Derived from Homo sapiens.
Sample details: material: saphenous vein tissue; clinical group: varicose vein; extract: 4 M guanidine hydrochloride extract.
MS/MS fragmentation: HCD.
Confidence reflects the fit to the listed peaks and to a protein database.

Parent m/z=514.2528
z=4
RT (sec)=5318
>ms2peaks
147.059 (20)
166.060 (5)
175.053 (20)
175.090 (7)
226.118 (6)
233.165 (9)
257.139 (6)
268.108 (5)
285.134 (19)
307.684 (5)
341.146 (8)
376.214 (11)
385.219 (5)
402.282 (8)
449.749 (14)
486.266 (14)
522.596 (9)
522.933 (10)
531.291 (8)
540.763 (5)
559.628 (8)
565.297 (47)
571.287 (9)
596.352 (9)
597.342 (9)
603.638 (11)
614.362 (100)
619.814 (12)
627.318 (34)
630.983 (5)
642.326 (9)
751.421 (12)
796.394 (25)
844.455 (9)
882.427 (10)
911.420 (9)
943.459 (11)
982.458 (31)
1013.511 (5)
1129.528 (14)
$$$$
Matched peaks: y3 +RVK = 402.28, y5 +PD = 614.36, y5^2 = 307.68, y6 +H = 751.42, y6^2 = 376.21, y7^2 +F = 449.75, y8 +D = 1013.51, y9^2 +Q = 571.29, y10^2 +P = 619.81, y14^3 = 565.30, y15^3 +D = 603.64, y16^3 +A = 627.32, b1 +[Carbamyl]-M = 175.05, y5-H2O = 596.35, a1 = 147.06, int. PQ = 226.12, int. FH-CO = 257.14, int. FH = 285.13, int. PQD = 341.15, int. DIR = 385.22
Shortlist:
  [Carbamyl]-MADIRDAPQDFHPDRVK, 99%
Share of listed intensity explained: 63% | Bond coverage: 10 of 16 | Organism: Homo sapiens | Precursor neutral mass: 2052.982 Da | Stretches of unproven order: I4-A7, P13-D14, R15-K17